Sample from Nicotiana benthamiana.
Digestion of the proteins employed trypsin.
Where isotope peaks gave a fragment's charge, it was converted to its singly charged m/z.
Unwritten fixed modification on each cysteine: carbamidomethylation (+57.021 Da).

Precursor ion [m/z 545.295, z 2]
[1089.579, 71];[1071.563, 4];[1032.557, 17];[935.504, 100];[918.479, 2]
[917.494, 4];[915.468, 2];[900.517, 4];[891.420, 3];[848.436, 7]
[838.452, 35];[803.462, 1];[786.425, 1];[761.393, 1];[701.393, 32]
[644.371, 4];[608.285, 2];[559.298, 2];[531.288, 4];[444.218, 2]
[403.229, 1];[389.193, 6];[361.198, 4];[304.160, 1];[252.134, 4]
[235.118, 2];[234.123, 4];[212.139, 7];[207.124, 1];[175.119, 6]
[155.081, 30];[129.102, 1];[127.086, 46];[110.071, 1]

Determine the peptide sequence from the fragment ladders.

Precursor at m/z 545.295 and 2+, hence neutral mass 1088.575 Da.

In the y series, reading runs from the C-terminus and begins at water plus a proton (19.018):
y1 175.119: +156.101 = R
y2 304.160: +129.041 = E
y3 403.229: +99.069 = V
y4 531.288: +128.059 = Q
y5 644.371: +113.083 = L/I
y6 701.393: +57.022 = G
y7 838.452: +137.059 = H
y8 935.504: +97.052 = P
y9 1032.557: +97.053 = P
From the last y ion to the intact peptide (MH+): 57.03 = G

Beginning at a proton (1.007), read the b ions from the N-terminus:
b2 155.081: +154.074 = a gap that fits G + P (order open)
b3 252.134: +97.053 = P
b4 389.193: +137.059 = H
b6 559.298: +170.105 = a gap that fits A + V, or G + L/I (order open)
b8 786.425: +227.127 = a gap that fits A + R, or L/I + N, or Q + V (order open)
b9 915.468: +129.043 = E
Subtracting water and the last b ion from MH+: 156.10 = R

Peptide: GPPHGIQVER | calculated mass: 1088.573 Da. Telling L from I takes more than these masses.

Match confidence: 0.99
Peak annotations: 175.12 -> y(1), 304.16 -> y(2), 403.23 -> y(3), 531.29 -> y(4), 644.37 -> y(5), 701.39 -> y(6), 838.45 -> y(7), 935.50 -> y(8), 1032.56 -> y(9), 155.08 -> b(2), 252.13 -> b(3), 389.19 -> b(4), 559.30 -> b(6), 786.43 -> b(8), 915.47 -> b(9), 917.49 -> y(8)-H2O, 918.48 -> y(8)-NH3, 234.12 -> b(3)-H2O, 127.09 -> a(2), 361.20 -> a(4), 1089.58 -> p, 207.12 -> PH-CO internal, 235.12 -> PH internal, 110.07 -> imm H